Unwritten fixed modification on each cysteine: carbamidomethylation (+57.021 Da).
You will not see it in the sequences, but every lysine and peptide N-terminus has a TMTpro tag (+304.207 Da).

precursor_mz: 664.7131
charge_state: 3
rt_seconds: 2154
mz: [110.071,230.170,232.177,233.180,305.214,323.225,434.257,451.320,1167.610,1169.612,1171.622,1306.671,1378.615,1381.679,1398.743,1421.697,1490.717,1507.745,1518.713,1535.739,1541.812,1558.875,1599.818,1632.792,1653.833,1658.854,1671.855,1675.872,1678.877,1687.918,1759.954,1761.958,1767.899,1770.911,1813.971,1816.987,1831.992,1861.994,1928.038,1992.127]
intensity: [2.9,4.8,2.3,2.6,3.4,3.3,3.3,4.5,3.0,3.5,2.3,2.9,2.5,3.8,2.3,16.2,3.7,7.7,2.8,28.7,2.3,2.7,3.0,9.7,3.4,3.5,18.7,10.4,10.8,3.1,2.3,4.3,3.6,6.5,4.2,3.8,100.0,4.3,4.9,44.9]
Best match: ESLCGKEEK
Match confidence: 0.90
Chemical formula: C67[13C]21H149N15[15N]6O27S
Theoretical neutral mass: 1991.1179 Da
Error: -0.2 ppm
Share of listed intensity explained: 17%
Cleavages seen: 2 of 8
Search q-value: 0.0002
Protein match: Potassium voltage-gated channel subfamily A member 4 (Kcna4, P15385)
Taxon: Rattus norvegicus
Neutral mass: 1991.117 Da
Peak labels:
451.320: y1
1558.875: y8
434.257: b1
1541.812: b8
1992.127: p
305.214: cleaved tag

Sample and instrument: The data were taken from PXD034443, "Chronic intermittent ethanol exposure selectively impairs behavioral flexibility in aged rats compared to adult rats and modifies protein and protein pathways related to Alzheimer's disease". The biological material was derived from Rattus norvegicus. Sample conditions: material: hippocampus; time: aged (70 weeks old at start); tmt mix: ethanol gavage and water gavage rats; fraction: 1. Cleaved with trypsin. The instrument in this experiment was Q Exactive HF.